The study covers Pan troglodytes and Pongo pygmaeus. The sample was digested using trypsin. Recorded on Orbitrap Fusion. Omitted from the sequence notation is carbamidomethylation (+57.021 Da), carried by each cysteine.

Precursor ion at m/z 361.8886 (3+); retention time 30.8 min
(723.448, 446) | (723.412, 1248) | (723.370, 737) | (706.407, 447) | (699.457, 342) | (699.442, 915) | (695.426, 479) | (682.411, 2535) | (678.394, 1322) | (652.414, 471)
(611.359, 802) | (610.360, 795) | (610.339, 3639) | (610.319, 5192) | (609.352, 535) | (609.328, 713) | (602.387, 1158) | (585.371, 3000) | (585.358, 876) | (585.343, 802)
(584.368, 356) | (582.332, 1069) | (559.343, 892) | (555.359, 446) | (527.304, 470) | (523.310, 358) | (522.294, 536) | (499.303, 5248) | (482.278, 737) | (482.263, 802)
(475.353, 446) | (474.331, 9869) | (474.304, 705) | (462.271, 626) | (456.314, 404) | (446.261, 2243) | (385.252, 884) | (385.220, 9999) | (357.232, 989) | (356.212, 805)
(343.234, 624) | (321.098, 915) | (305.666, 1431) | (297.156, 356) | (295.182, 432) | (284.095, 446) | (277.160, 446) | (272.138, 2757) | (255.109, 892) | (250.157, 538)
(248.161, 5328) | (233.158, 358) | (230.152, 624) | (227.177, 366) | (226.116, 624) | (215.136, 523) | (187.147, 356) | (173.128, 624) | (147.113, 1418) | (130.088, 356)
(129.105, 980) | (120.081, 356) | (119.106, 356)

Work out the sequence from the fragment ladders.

Precursor m/z 361.8886, charge 3+, neutral mass 1082.644 Da.

y ladder, read from the C-terminal end, beginning with water plus a proton (19.018):
y1 147.113: +128.095 = K
y2 248.161: +101.048 = T
y4 474.331: +226.170 = tentatively L/I + L/I
y5 602.387: +128.056 = Q
y6 699.442: +97.055 = P
Going from the last y ion to the whole peptide (MH+): 384.21 = an open gap

Reading the b ions from the N-terminus, with a proton (1.007) as the start:
b2 272.138: +271.131 = a gap (could be D + R, in either order)
b3 385.220: +113.082 = L/I
b4 482.278: +97.058 = P
b5 610.339: +128.061 = Q
b6 723.412: +113.073 = L/I
Subtracting water and the last b ion from MH+: 342.23 = an open gap

Joining the ladders at b 723.412 and y 248.161: 113.09 = L/I

Sequence with mass gaps: [271.131 Da]LPQLLTK. Leu and Ile weigh the same, so both are written L.

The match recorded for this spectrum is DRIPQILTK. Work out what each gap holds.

DR weighs 271.128, for the gap of 271.131.
Total: 1082.645 Da calculated, 1082.644 Da from the precursor.

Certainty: 99%
Identified fragments: y1 147.113, y2 248.161, y4 474.331, y5 602.387, y6 699.442, b2 272.138, b3 385.220, b4 482.278, b5 610.339, b5²⁺ 305.666, b6 723.412, y1-NH3 130.088, y2-H2O 230.152, y3-H2O 343.234, y4-H2O 456.314, y5-H2O 584.368, y5-NH3 585.358, y6-NH3 682.411, b2-NH3 255.109, b5-NH3²⁺ 297.156, a3 357.232, a6 695.426, precursor-NH3³⁺ 356.212, internal IL 227.177